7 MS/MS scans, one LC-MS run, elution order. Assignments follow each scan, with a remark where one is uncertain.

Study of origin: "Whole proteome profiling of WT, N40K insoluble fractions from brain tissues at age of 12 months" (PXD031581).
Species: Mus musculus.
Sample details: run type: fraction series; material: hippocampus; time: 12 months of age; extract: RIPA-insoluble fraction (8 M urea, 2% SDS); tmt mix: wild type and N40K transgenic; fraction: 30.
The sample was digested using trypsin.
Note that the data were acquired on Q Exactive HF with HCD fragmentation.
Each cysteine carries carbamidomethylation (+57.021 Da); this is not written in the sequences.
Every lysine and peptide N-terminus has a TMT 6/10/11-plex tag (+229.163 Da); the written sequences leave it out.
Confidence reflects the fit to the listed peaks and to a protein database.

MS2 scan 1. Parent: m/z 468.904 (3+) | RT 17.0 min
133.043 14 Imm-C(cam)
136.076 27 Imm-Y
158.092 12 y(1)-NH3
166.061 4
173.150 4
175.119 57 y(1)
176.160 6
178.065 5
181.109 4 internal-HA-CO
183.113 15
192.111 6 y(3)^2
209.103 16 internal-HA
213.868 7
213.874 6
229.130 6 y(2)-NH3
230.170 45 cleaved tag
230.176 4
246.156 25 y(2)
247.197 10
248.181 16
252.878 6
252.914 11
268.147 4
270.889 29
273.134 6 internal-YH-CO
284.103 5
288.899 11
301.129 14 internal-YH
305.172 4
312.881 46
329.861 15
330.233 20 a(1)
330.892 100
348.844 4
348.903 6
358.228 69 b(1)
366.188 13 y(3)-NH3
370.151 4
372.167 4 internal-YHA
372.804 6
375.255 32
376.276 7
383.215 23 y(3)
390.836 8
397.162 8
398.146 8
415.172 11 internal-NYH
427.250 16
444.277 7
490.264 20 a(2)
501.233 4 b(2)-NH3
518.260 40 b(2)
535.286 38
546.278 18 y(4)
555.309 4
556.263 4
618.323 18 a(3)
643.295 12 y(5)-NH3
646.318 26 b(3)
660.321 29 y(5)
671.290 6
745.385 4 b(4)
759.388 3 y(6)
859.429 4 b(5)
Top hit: QCQVNYHAR
How sure: very strong, 99%
PTMs: only the fixed ones
Share of listed intensity explained: 54%
Neutral mass: 1403.690 Da
Stretches of unproven order: none

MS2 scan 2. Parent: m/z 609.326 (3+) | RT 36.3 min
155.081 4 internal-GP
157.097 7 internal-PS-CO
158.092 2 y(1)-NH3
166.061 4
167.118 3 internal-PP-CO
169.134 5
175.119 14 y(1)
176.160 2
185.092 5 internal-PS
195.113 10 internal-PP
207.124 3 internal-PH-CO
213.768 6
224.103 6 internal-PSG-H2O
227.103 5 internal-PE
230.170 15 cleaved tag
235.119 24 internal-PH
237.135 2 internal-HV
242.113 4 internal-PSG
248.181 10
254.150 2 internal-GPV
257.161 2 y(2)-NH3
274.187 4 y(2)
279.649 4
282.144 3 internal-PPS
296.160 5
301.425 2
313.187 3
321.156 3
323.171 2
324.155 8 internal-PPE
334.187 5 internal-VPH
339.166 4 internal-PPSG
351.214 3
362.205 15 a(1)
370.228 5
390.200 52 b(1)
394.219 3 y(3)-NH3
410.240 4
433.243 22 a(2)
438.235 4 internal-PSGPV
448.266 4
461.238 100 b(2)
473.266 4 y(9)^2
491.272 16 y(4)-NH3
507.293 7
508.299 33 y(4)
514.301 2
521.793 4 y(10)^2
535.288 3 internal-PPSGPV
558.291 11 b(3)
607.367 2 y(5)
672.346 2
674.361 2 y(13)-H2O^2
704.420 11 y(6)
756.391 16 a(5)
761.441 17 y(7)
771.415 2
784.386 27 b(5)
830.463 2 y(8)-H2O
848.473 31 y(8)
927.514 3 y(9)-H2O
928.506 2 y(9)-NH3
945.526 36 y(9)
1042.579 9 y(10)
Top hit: CAPPEPPSGPVPHVR
How sure: very strong, 99%
PTMs: only the fixed ones
Share of listed intensity explained: 88%
Neutral mass: 1824.956 Da
Stretches of unproven order: P4-E5, P12-H13

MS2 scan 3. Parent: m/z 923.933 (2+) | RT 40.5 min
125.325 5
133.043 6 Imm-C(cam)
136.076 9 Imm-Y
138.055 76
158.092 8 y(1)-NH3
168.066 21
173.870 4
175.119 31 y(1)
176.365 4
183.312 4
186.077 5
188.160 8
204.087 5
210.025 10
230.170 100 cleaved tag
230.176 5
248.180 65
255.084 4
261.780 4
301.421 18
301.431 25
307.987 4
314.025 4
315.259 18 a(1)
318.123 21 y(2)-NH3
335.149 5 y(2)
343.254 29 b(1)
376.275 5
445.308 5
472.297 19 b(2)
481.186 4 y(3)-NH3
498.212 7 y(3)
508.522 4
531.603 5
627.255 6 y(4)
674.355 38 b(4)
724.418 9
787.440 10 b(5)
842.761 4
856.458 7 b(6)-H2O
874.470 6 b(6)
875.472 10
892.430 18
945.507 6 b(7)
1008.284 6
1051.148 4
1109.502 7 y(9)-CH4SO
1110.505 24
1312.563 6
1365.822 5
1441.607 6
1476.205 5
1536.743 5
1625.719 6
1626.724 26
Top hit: LESDISAQM[+15.9949]EYCR
How sure: very strong, 99%
PTMs: oxidation on M9
Share of listed intensity explained: 44%
Neutral mass: 1845.851 Da
Stretches of unproven order: S3-D4, Q8-M9

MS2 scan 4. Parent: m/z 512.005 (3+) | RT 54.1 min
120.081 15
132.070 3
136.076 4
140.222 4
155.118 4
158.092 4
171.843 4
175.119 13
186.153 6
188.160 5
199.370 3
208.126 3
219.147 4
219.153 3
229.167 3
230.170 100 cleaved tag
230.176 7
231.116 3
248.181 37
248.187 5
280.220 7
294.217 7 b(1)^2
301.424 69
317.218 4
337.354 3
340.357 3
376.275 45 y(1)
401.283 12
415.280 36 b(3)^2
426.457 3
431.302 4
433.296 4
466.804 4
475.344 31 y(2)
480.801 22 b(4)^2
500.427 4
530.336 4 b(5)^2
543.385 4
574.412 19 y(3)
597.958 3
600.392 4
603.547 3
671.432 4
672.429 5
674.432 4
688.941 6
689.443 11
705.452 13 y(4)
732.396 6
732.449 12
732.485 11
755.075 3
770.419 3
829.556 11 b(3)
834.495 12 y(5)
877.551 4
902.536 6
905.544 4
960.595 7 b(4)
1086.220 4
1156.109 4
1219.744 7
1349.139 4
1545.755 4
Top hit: KLEMVVK
How sure: very strong, 99%
PTMs: only the fixed ones
Share of listed intensity explained: 46%
Neutral mass: 1532.993 Da
Stretches of unproven order: none

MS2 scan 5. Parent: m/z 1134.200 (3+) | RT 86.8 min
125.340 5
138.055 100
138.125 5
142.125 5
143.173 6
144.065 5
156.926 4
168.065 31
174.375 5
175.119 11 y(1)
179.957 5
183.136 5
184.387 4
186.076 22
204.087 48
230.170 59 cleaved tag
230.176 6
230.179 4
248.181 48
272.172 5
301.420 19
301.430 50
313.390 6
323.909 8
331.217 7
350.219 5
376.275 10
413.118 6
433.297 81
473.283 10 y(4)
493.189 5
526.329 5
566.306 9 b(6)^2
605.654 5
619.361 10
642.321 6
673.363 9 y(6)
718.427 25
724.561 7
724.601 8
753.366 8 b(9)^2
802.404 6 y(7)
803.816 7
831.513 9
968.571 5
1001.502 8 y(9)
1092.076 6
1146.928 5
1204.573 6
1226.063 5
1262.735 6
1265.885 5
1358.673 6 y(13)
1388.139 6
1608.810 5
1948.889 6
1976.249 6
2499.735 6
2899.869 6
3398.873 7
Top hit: KQDDADQDMM[+15.9949]MAGMASQAAQEAELNAR
How sure: weak, 45%
Next best: KQDDADQDMMM[+15.9949]AGMASQAAQEAELNAR (very weak, 35%)
Neutral mass: 3399.578 Da

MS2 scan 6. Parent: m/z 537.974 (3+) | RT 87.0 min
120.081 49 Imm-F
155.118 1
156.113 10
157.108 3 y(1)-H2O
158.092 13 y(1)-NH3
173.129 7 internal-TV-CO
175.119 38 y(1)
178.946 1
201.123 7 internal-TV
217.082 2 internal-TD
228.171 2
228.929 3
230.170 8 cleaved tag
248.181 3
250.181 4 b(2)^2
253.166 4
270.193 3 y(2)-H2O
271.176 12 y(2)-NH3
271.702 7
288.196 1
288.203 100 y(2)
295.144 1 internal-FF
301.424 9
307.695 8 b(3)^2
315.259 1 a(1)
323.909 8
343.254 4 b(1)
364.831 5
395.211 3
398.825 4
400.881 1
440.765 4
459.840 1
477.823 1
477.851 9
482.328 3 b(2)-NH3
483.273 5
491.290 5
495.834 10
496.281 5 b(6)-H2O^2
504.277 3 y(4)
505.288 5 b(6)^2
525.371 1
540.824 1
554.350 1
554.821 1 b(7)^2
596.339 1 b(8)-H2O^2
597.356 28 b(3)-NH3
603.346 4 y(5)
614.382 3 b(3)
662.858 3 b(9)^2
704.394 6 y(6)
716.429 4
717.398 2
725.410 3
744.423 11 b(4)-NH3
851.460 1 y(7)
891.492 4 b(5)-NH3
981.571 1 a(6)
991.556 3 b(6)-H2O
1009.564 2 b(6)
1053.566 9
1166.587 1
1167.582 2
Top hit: LRDFFTVTDLR
How sure: very strong, 99%
PTMs: only the fixed ones
Share of listed intensity explained: 74%
Neutral mass: 1610.900 Da
Stretches of unproven order: T8-D9

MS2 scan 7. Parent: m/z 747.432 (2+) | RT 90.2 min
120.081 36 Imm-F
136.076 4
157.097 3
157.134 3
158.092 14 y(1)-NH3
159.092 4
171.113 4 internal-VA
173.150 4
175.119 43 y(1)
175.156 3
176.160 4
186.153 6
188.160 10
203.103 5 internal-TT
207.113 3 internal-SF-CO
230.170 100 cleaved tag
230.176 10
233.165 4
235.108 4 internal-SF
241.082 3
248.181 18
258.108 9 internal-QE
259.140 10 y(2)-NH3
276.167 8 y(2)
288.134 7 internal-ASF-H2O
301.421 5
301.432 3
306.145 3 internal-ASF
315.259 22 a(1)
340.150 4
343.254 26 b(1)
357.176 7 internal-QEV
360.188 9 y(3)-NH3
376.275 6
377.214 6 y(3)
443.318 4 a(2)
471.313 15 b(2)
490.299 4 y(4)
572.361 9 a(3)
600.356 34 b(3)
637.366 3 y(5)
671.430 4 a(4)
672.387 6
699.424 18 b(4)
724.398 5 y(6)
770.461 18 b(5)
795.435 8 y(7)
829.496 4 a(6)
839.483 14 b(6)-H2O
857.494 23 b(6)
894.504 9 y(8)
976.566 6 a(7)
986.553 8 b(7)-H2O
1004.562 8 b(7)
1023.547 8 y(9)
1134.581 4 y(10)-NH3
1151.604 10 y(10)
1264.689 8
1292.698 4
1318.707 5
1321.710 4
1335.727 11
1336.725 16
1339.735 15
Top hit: LQEVASFITTR
How sure: very strong, 99%
PTMs: only the fixed ones
Share of listed intensity explained: 76%
Neutral mass: 1492.849 Da
Stretches of unproven order: none